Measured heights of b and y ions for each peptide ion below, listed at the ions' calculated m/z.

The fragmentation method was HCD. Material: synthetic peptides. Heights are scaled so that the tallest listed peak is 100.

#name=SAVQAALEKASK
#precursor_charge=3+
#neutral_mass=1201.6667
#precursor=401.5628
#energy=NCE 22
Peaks
147.11=2% "y1"
159.08=30% "b2"
217.14=1% "y4(2+)"
234.14=1% "y2"
258.14=5% "b3"
281.66=1% "y5(2+)"
305.18=2% "y3"
338.21=2% "y6(2+)"
373.72=3% "y7(2+)"
386.20=1% "b4"
409.24=18% "y8(2+)"
433.28=2% "y4"
457.24=1% "b5"
473.27=37% "y9(2+)"
522.81=100% "y10(2+)"
528.28=1% "b6"
528.79=1% "b11(2+)"
558.32=14% "y11(2+)"
562.32=4% "y5"
675.40=5% "y6"
746.44=7% "y7"
817.48=16% "y8"
898.50=1% "b9"
945.54=1% "y9"
END

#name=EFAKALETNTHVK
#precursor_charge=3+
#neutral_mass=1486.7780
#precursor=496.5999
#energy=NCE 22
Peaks
147.11=21% "y1"
242.65=3% "y4(2+)"
246.18=19% "y2"
277.12=10% "b2"
299.67=8% "y5(2+)"
350.19=62% "y6(2+)"
383.24=8% "y3"
414.71=10% "y7(2+)"
471.26=8% "y8(2+)"
476.25=7% "b4"
484.29=29% "y4"
506.77=19% "y9(2+)"
570.82=19% "y10(2+)"
598.33=53% "y5"
606.34=100% "y11(2+)"
621.81=9% "b11(2+)"
660.37=3% "b6"
671.34=16% "b12(2+)"
679.88=19% "y12(2+)"
699.38=59% "y6"
789.41=11% "b7"
828.42=20% "y7"
END

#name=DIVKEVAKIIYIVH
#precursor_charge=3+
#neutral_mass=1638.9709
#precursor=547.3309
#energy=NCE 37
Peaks
156.08=100% "y1"
229.12=28% "b2"
255.15=40% "y2"
322.69=1% "y5(2+)"
328.19=5% "b3"
368.23=10% "y3"
378.22=1% "b7(2+)"
443.28=2% "y7(2+)"
456.28=4% "b4"
498.81=6% "b9(2+)"
528.33=3% "y9(2+)"
531.29=23% "y4"
555.35=2% "b10(2+)"
585.32=11% "b5"
592.86=3% "y10(2+)"
644.38=18% "y5"
656.90=7% "y11(2+)"
684.39=11% "b6"
706.44=5% "y12(2+)"
755.43=10% "b7"
757.46=8% "y6"
883.52=5% "b8"
885.56=3% "y7"
956.59=2% "y8"
996.61=3% "b9"
1055.66=1% "y9"
1184.70=1% "y10"
END